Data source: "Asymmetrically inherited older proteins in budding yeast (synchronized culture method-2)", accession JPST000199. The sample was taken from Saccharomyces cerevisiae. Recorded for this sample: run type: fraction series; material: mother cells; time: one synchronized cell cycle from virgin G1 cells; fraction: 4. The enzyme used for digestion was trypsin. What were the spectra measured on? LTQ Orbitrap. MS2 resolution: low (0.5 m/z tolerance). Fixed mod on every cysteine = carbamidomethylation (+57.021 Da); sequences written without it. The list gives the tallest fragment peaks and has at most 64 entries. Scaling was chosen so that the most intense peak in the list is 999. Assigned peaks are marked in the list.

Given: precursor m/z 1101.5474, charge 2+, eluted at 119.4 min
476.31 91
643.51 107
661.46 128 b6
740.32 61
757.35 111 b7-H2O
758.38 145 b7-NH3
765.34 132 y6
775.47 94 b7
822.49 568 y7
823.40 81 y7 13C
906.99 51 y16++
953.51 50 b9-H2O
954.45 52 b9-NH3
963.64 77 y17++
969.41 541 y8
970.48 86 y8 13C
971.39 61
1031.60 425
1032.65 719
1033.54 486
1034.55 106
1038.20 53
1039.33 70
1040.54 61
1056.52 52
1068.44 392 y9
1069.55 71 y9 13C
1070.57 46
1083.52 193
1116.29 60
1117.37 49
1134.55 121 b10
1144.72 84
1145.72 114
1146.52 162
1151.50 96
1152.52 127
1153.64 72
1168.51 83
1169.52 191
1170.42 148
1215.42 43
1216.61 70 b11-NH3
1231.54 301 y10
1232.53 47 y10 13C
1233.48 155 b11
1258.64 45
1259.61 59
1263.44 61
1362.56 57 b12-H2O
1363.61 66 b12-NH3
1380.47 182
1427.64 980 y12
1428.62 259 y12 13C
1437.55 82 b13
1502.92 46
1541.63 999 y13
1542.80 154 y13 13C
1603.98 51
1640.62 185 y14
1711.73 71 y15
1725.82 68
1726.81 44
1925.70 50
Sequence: FELTAVNPVYVFGPQMFDK
How sure: 0.99
Intensity explained: 58%
Backbone bonds with an ion: 11 of 18
From protein: NADPH-dependent methylglyoxal reductase GRE2 (GRE2, Q12068)
Position in protein: 189-207
Taxon: Saccharomyces cerevisiae